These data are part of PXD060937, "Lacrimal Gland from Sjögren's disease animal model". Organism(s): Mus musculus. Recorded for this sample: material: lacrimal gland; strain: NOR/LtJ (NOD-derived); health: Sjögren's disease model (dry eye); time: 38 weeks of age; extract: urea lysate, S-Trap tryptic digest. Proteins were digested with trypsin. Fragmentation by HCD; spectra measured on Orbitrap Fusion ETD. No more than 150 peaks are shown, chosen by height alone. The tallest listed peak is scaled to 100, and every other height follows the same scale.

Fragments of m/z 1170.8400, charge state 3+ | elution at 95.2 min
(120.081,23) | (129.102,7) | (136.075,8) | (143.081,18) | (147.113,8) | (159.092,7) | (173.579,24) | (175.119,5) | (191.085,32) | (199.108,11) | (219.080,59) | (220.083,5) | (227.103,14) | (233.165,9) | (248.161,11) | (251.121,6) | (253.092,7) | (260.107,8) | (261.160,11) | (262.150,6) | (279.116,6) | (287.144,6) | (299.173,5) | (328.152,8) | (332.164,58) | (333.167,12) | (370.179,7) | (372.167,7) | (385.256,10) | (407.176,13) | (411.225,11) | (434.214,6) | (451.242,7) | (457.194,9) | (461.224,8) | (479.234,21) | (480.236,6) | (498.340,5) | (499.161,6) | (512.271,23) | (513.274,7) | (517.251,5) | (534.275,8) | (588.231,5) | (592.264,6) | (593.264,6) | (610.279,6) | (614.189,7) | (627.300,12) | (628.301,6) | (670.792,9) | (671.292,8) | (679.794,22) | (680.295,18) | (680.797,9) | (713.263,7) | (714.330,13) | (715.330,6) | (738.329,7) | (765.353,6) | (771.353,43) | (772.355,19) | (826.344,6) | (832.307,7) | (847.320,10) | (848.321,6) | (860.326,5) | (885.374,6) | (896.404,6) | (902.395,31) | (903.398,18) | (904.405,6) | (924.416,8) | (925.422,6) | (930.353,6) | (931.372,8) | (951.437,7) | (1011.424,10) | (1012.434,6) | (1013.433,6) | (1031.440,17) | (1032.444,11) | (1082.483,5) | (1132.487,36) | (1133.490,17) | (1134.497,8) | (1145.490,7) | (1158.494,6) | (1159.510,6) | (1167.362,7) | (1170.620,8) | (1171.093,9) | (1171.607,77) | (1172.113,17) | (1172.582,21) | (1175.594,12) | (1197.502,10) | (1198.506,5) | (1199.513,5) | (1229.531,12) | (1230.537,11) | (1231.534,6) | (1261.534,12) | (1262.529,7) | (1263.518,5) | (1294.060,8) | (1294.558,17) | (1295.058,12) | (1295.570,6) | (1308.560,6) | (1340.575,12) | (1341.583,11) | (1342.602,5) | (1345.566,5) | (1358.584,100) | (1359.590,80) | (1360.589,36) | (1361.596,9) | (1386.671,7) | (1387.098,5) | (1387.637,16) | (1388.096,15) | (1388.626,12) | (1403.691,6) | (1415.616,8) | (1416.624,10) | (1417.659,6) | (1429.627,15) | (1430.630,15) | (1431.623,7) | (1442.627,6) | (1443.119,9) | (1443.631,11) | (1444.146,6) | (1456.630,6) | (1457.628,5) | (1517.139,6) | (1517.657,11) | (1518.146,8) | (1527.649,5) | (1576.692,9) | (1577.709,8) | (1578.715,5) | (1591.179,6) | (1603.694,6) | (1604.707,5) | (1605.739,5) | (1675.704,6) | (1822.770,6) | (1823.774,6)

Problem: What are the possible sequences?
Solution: {"SMLFMQWGQIVDHDMDFAPETEMGSDTYTK": "99%"}

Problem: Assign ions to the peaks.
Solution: 1358.584 -> y12; 1359.590 -> y12+i; 219.080 -> b2; 332.164 -> b3; 771.353 -> y7; 1132.487 -> y10; 1360.589 -> y12+2i; 191.085 -> a2; 902.395 -> y8; 120.081 -> imm F; 512.271 -> y4; 679.794 -> y12^2; 479.234 -> b4; 772.355 -> y7+i; 903.398 -> y8+i; 680.295 -> y12^2+i; 1133.490 -> y10+i; 1294.558 -> y23^2+i; 1031.440 -> y9; 1429.627 -> y13; 1430.630 -> y13+i; 227.103 -> internal-PE; 714.330 -> y6; 407.176 -> internal-FMQ; 1340.575 -> y12-H2O; 1295.058 -> y23^2+2i; 333.167 -> b3+i; 1261.534 -> y11; 627.300 -> y5; 1032.444 -> y9+i; 261.160 -> internal-LF; 199.108 -> internal-PE-CO; 248.161 -> y2; 1443.631 -> b25^2+2i; 411.225 -> y3; 1341.583 -> y12-H2O+i; 1443.119 -> b25^2+i; 233.165 -> internal-LF-CO; 1576.692 -> y14; 680.797 -> y12^2+2i; 457.194 -> internal-PETE; 670.792 -> y12-H2O^2; 1361.596 -> y12+3i; 136.075 -> imm Y; 1134.497 -> y10+2i; 260.107 -> internal-MQ; 671.292 -> y12-H2O^2+i; 1294.060 -> y23^2; 328.152 -> internal-PET; 147.113 -> y1; 924.416 -> b7; 461.224 -> b4-H2O; 159.092 -> imm W; 1431.623 -> y13+2i; 372.167 -> internal-QWG; 513.274 -> y4+i; 451.242 -> a4; 129.102 -> y1-H2O; 253.092 -> internal-DH; 738.329 -> b6; 1262.529 -> y11+i; 610.279 -> b5; 715.330 -> y6+i; 480.236 -> b4+i; 904.405 -> y8+2i; 251.121 -> internal-FM-CO; 1823.774 -> y16+i; 925.422 -> b7+i; 885.374 -> y8-NH3; 279.116 -> internal-FM; 1442.627 -> b25^2; 499.161 -> internal-DHDM; 1822.770 -> y16; 1295.570 -> y23^2+3i; 628.301 -> y5+i; 592.264 -> b5-H2O; 1387.098 -> y24^2; 220.083 -> b2+i; 588.231 -> internal-PETEM; 299.173 -> internal-GQI

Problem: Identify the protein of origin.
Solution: Lactoperoxidase (Lpo, Q5SW46), residues 212 to 241.

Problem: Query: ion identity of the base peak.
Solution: At m/z 1358.584 the ion is y12, which denotes the last 12 residues (PETEMGSDTYTK), charge 1+.

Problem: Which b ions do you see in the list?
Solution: b2, b3, b4, b5, b6, b7 and b25.

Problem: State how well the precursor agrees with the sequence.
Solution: +1.6 ppm, based on a calculated m/z of 1170.8381.